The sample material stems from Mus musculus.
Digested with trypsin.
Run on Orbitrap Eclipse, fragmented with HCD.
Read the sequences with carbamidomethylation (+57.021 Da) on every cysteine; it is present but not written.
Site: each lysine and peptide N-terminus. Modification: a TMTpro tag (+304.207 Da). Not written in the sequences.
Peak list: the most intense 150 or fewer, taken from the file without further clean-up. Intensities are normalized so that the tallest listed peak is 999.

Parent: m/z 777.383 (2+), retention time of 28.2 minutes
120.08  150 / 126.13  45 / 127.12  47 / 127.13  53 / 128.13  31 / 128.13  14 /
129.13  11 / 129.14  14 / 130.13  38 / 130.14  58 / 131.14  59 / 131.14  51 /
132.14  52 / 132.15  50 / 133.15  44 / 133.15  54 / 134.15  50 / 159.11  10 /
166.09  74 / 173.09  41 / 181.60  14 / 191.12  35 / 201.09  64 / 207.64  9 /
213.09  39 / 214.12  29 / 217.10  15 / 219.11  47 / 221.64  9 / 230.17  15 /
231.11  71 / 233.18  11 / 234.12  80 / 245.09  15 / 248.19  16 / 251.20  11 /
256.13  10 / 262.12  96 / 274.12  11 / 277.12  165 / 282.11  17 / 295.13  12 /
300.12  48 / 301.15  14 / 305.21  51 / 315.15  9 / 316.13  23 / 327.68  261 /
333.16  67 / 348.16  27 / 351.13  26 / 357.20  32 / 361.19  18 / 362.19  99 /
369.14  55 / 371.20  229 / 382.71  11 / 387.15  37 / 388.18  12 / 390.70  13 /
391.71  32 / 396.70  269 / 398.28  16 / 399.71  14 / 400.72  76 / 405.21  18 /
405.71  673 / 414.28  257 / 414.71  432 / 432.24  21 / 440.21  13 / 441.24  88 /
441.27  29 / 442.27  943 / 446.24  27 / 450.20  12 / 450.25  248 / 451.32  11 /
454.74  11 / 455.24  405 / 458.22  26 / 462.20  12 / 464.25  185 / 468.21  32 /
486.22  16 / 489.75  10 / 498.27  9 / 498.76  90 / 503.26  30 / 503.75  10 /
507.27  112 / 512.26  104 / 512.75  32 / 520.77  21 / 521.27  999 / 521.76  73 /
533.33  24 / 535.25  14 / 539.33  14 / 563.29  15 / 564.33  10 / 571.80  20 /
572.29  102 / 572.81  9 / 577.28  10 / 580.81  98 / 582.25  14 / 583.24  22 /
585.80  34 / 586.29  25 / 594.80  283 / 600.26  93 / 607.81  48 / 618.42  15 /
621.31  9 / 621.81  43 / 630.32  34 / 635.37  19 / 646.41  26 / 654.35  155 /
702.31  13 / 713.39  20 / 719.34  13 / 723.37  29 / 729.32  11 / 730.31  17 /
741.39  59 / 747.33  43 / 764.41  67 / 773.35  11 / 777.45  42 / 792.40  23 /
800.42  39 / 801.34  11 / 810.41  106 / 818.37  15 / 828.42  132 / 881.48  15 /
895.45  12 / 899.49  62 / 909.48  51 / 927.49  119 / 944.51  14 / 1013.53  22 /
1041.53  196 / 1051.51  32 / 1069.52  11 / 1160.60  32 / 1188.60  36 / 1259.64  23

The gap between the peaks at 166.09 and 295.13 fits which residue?
For a gap of 129.04, the match is glutamate (E), with residue mass 129.04.

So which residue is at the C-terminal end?
Phenylalanine, F.

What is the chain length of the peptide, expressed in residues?
A total of 11 residues.

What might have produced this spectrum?
- HPDSSVNFAEF (99%)

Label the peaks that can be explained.
521.27  b7²⁺
442.27  b1
405.71  b5-H2O²⁺
414.71  b5²⁺
455.24  b6-H2O²⁺
594.80  b8²⁺
414.28  a1
1041.53  b7
464.25  b6²⁺
277.12  y2-H2O
654.35  b3
120.08  immonium F
828.42  b5
927.49  b6
810.41  b5-H2O
512.26  b7-H2O²⁺
262.12  internal NF
600.26  internal PDSSVN
234.12  internal NF-CO
166.09  y1
333.16  internal NFA
201.09  internal AE
899.49  a6
131.14  reporter
741.39  b4
130.14  reporter
133.15  reporter
127.13  reporter
132.14  reporter
131.14  reporter
305.21  intact tag
909.48  b6-H2O
134.15  reporter
132.15  reporter
300.12  internal PDS
127.12  reporter
219.11  internal FA
126.13  reporter
133.15  reporter
621.81  b9-NH3²⁺
173.09  internal AE-CO
213.09  internal PD
800.42  a5
130.13  reporter
387.15  internal PDSS
1188.60  b8
191.12  internal FA-CO
630.32  b9²⁺
585.80  b8-H2O²⁺
512.75  b7-NH3²⁺
1160.60  a8
128.13  reporter
723.37  b4-H2O
214.12  internal VN
348.16  y3-H2O
586.29  b8-NH3²⁺
1259.64  b9
1013.53  a7
713.39  a4
361.19  internal VNF
282.11  internal PDS-H2O
486.22  internal PDSSV
301.15  internal SVN
129.14  reporter
128.13  reporter
539.33  b2
295.13  y2
462.20  internal NFAE
388.18  internal SSVN
129.13  reporter
621.31  b9-H2O²⁺